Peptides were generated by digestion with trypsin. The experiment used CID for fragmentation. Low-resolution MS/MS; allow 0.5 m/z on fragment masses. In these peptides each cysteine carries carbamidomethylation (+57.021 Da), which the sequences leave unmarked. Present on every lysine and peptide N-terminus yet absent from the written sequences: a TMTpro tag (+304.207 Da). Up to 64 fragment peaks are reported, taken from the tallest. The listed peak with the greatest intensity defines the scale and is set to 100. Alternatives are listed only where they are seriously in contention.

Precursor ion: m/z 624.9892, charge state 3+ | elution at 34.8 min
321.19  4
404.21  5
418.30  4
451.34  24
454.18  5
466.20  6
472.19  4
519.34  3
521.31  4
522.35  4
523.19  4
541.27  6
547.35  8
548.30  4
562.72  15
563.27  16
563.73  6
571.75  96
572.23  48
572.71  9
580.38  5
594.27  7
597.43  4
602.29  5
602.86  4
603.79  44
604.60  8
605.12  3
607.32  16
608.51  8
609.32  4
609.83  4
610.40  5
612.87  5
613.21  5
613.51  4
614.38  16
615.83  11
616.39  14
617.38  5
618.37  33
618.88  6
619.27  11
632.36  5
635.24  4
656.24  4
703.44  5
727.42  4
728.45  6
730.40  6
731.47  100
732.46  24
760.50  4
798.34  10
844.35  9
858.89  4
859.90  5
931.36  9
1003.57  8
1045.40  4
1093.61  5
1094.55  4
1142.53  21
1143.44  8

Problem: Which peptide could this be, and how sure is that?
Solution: LEAIPNSGMDHTQR
ID confidence: confident, 99%
Other possibilities: none

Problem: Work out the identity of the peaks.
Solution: 404.21 = y3; 541.27 = y4; 656.24 = y5; 844.35 = y7; 931.36 = y8; 466.20 = y8^2; 1045.40 = y9; 1142.53 = y10; 571.75 = y10^2; 728.45 = y13^2; 418.30 = b1; 547.35 = b2; 618.37 = b3; 731.47 = b4; 562.72 = y10-18^2; 519.34 = a2; 703.44 = a4; 548.30 = b2 13C; 732.46 = b4 13C; 1143.44 = y10 13C

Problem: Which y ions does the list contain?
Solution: y3, y4, y5, y7, y8, y9, y10 and y13.